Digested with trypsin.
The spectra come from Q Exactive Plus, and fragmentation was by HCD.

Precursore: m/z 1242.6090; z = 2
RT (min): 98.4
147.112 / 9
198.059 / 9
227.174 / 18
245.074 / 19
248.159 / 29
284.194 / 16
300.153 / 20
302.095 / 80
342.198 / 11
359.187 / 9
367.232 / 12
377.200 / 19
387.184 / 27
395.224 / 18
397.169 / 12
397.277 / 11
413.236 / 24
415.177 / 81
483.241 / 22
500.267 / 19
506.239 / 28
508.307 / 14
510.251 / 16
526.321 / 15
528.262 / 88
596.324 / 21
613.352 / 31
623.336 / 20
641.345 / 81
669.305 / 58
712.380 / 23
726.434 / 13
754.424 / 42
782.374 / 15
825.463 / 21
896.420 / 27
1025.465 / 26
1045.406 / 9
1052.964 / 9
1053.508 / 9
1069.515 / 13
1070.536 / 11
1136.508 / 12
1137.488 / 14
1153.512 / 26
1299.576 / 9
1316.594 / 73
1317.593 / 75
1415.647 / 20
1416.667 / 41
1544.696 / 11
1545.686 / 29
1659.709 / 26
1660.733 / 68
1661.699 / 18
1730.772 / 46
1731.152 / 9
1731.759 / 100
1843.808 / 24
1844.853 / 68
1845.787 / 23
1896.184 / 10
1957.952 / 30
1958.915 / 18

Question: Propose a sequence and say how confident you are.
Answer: DEGLLLLADEVYQENIYEETK 0.99

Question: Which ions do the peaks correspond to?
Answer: {"y1": 147.11, "internal-LL": 227.17, "b2": 245.07, "y2": 248.16, "internal-GLL": 284.19, "internal-EGL": 300.15, "b3": 302.10, "y3-H2O": 359.19, "y3": 377.20, "a4": 387.18, "b4-H2O": 397.17, "internal-GLLL": 397.28, "internal-EGLL": 413.24, "b4": 415.18, "a5": 500.27, "y4": 506.24, "b5-H2O": 510.25, "b5": 528.26, "a6": 613.35, "b6-H2O": 623.34, "b6": 641.35, "y5": 669.31, "a7": 726.43, "b7": 754.42, "y6": 782.37, "b8": 825.46, "y7": 896.42, "y8": 1025.47, "b10": 1069.52, "y9-NH3": 1136.51, "y9": 1153.51, "y10-NH3": 1299.58, "y10": 1316.59, "y10 isotope": 1317.59, "y11": 1415.65, "y12": 1544.70, "y13": 1659.71, "y14": 1730.77, "y15": 1843.81}